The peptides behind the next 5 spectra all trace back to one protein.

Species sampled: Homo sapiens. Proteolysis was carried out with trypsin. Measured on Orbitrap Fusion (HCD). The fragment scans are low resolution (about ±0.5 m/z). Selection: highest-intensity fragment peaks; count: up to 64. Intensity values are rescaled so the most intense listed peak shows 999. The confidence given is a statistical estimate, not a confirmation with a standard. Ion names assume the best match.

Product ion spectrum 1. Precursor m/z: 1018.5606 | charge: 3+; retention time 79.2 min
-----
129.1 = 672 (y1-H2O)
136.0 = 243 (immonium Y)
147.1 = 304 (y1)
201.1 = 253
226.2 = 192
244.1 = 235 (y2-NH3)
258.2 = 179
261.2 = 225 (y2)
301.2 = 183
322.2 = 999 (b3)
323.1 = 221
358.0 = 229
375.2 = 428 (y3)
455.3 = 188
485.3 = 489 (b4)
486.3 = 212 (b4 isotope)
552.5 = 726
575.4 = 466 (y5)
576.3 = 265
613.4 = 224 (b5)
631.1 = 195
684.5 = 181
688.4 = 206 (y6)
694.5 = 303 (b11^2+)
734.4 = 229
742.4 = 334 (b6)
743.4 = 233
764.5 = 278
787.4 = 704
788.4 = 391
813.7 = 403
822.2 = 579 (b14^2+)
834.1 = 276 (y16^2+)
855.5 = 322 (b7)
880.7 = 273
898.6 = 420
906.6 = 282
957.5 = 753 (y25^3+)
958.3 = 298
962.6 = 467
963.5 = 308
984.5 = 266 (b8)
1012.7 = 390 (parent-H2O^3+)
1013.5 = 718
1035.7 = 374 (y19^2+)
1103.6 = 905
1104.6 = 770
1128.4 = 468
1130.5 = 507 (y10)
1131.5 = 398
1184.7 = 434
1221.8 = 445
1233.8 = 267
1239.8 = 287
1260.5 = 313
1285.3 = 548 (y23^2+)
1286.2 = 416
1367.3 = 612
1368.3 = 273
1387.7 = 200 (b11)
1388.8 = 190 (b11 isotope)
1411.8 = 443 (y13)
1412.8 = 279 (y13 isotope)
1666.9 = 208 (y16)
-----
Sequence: ALHYKELEFQKGPTPAILESLISINNK
Conf.: high

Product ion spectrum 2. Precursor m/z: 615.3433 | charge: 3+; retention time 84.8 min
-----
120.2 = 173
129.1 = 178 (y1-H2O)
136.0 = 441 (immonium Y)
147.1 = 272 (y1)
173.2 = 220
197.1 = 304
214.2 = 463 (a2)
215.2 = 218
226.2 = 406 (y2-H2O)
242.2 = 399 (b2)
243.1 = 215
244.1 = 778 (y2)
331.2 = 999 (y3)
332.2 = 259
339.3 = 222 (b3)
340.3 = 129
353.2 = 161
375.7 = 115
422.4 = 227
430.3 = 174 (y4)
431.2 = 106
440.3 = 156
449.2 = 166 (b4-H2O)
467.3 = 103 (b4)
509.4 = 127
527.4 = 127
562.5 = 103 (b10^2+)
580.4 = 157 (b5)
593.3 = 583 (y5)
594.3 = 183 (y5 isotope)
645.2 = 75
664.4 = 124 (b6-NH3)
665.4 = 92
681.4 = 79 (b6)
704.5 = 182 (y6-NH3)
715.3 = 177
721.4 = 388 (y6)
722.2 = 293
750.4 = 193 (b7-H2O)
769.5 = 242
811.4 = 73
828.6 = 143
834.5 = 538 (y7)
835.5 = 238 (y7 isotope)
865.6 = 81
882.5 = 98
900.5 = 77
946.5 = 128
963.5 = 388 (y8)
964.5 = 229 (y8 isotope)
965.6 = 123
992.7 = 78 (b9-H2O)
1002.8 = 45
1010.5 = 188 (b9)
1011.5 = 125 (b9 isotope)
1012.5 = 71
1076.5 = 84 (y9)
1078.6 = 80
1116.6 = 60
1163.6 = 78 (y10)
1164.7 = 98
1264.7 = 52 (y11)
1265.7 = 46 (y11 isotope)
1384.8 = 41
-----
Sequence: QLPQLTSLELQYVSPK
Conf.: high

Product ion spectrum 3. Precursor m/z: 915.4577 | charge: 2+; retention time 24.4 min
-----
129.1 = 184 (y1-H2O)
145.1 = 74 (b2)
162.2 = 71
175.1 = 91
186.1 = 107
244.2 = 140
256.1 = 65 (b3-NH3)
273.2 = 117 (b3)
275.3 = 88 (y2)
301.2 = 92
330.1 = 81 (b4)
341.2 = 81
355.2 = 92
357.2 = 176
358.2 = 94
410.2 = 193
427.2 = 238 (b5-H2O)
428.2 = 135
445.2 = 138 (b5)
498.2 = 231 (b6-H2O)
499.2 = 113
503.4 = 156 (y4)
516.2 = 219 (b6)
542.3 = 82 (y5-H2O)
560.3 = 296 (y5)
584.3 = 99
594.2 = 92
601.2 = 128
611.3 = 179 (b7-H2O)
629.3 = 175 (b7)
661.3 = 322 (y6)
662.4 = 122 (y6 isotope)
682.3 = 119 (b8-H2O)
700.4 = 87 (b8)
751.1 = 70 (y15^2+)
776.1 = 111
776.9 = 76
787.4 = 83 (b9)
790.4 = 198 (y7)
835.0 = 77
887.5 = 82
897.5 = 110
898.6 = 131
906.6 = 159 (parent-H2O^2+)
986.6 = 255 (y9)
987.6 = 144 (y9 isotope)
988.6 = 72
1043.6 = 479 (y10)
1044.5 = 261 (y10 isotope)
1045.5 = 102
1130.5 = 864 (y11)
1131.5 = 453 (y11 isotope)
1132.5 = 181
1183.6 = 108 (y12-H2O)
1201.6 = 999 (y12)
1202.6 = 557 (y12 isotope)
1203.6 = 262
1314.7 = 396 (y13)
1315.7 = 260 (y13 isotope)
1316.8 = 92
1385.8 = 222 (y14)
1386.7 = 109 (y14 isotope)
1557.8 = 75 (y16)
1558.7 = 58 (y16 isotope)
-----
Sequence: SGQGDALASGPVETGPMKK
Conf.: high

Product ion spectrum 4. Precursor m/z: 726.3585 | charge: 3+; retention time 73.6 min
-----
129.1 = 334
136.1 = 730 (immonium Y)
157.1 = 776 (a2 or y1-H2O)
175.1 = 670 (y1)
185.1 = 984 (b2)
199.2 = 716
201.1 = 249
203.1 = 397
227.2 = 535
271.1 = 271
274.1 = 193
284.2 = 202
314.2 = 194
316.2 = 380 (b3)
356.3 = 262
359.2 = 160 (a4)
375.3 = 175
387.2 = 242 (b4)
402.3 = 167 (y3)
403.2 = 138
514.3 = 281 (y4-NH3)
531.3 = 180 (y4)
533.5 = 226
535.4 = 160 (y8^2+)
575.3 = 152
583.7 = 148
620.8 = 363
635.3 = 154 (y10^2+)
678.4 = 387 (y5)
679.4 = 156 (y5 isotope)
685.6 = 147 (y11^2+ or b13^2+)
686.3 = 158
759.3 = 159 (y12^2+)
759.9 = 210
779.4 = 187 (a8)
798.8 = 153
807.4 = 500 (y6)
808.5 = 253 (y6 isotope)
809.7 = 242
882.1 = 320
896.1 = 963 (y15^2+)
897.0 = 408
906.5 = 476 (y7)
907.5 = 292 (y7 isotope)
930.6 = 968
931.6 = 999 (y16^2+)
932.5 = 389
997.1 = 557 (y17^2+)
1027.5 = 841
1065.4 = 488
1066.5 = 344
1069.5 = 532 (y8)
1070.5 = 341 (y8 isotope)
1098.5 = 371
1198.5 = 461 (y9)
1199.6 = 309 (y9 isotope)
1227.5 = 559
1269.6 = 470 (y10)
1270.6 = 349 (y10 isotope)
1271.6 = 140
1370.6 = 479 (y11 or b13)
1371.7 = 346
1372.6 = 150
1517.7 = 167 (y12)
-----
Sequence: LAMAGDTFTAEYVEFEVKR
Conf.: high

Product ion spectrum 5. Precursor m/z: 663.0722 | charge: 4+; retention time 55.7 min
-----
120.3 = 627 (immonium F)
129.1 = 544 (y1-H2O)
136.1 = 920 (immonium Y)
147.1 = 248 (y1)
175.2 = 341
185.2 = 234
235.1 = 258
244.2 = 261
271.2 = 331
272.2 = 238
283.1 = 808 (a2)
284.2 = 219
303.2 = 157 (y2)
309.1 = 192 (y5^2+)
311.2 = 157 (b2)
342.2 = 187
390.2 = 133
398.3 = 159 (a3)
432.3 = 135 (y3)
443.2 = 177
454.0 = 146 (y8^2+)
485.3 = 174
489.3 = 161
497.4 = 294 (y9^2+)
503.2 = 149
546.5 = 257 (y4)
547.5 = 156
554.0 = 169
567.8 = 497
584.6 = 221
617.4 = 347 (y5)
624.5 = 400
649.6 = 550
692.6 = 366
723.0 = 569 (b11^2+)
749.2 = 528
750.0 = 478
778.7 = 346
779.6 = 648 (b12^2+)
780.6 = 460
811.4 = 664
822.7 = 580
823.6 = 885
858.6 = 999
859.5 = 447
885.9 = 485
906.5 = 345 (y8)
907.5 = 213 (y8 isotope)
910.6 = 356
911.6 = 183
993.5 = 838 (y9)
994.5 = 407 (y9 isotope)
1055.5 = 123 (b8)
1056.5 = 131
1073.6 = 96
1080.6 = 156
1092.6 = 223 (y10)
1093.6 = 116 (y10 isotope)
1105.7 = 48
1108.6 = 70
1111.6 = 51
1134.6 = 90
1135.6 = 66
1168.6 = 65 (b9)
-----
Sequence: FYDQLNHHIFELVSSSDANERK
Conf.: high

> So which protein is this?
Serine/threonine-protein kinase mTOR (MTOR, P42345).